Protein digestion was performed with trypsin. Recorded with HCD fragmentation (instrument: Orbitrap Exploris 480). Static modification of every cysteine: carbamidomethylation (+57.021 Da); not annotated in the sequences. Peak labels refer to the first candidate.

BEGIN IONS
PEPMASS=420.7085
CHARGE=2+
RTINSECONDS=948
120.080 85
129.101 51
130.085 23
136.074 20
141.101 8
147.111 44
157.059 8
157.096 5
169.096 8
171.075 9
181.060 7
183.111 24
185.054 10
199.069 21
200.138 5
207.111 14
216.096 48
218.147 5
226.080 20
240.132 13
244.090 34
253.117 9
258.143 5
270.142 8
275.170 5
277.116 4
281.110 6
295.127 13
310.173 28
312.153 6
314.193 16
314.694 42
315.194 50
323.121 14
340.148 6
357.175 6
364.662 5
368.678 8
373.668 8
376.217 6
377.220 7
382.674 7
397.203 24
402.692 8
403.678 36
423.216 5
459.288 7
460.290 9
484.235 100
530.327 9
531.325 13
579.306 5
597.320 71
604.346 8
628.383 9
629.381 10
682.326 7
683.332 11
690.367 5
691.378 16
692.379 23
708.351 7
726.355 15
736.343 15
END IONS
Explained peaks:
  129.101 y1-H2O
  130.085 y1-NH3
  136.074 immonium Y
  147.111 y1
  216.096 a2
  226.080 b2-H2O
  244.090 b2
  310.173 y2
  340.148 b3-NH3
  357.175 b3
  397.203 y3
  484.235 y4
  579.306 y5-H2O
  597.320 y5
  708.351 y6-H2O
  726.355 y6
Peptide matches:
1. NEISSYK (confidence 0.50)
2. NELSSYK (confidence 0.50)
The I/L forms fit the peaks equally well.
Neutral mass: 839.402 Da